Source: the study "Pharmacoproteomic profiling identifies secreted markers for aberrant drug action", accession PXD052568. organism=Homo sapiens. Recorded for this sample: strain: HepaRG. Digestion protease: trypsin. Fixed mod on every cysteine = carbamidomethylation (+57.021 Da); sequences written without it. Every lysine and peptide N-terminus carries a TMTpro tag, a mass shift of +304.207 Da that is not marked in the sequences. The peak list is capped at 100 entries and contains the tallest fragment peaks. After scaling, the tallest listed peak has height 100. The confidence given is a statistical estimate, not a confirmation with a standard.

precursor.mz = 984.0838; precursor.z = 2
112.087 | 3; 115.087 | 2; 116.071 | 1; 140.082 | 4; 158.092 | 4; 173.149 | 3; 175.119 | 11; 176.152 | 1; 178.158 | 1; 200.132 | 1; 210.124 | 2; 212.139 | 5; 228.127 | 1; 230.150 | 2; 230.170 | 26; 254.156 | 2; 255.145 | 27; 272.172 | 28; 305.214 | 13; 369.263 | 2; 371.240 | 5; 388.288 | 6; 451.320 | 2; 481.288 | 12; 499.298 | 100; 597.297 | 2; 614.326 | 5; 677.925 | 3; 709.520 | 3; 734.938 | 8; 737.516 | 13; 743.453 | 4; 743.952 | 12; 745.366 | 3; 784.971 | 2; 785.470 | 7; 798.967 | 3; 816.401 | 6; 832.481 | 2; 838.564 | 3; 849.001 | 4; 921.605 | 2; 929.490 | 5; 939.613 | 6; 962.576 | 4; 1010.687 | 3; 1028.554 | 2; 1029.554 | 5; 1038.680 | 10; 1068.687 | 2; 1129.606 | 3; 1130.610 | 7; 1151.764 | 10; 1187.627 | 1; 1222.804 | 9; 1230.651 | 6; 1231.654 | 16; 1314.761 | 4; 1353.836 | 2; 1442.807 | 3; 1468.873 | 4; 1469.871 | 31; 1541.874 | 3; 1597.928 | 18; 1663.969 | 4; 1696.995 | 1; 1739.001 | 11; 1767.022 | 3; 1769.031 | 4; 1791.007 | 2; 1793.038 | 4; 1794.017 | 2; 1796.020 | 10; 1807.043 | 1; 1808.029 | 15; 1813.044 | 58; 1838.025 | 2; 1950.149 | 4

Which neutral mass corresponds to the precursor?
1966.153 Da. Working: subtract the proton mass 1.00728 from the m/z, then multiply by 2.

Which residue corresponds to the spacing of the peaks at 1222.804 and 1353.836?
With a residue mass of 131.040, methionine (M) matches the gap of 131.032.

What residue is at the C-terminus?
R, arginine.

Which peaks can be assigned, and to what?
ion	m/z
imm. R-NH3	112.087
y1-NH3+	158.092
y1+	175.119
y2-NH3+	255.145
y2+	272.172
tag ion	305.214
y3+	371.240
y4-H2O+	481.288
y4+	499.298
y5-NH3+	597.297
y5+	614.326
a1+	709.520
b8++	734.938
b1+	737.516
y6+	745.366
b9++	798.967
y7+	816.401
b2+	838.564
b3-H2O+	921.605
y8+	929.490
b3+	939.613
a4+	1010.687
y9+	1028.554
b4+	1038.680
y10+	1129.606
b5+	1151.764
b6+	1222.804
y11+	1230.651
b7+	1353.836
b8+	1468.873
b11+	1793.038

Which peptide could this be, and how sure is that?
KTTVLAMDQVPR (0.99)

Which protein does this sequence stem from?
NAD(P) transhydrogenase, mitochondrial (NNT, Q13423), residues 171 to 182.

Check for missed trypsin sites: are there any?
Count: 1. Location: after K1.